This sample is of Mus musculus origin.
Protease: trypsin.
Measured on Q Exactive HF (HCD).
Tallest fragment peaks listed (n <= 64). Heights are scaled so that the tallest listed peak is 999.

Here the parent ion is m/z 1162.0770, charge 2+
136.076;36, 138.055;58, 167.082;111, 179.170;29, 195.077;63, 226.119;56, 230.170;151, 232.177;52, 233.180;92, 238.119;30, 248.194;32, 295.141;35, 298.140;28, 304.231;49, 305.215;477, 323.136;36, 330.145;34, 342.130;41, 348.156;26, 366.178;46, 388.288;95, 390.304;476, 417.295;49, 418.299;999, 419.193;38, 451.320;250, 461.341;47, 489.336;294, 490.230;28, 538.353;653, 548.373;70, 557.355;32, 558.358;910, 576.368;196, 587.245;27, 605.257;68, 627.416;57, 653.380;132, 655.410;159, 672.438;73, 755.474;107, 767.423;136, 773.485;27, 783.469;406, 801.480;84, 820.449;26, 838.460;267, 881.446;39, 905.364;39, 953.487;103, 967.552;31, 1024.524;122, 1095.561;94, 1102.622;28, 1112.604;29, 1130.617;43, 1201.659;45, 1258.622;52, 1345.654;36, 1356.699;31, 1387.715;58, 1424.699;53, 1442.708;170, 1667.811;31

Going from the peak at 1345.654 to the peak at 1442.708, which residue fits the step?
For a gap of 97.054, the match is proline (P), with residue mass 97.053.

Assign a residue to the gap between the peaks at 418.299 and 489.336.
The gap comes to 71.037. The residue that fits is alanine (A), residue mass 71.037.

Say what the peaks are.
b1 418.299 | b3-98 558.358 | y2 538.353 | intact tag 305.215 | a1 390.304 | b5-98 783.469 | b2 489.336 | y5 838.460 | y1 451.320 | y11 1442.708 | b4-98 655.410 | y4 767.423 | y3 653.380 | y7 1024.524 | y6 953.487 | y8 1095.561 | internal PSYAAD 605.257 | b11-98 1387.715 | internal PQ 226.119 | y11-18 1424.699 | y9 1258.622 | a2 461.341 | b9-98 1201.659 | b8-98 1130.617 | b5 881.446 | internal PSYA 419.193 | y10 1345.654 | immonium Y 136.076 | internal PSY-18 330.145 | y13 1667.811 | b7-98 967.552 | internal PSYAA 490.230 | internal PSY 348.156 | y5-18 820.449

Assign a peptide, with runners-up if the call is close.
(tmtpro)-LAS(ph)PQPSYAADANDSK(tmtpro)
ID confidence: 99%

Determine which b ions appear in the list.
b1, b2 and b5.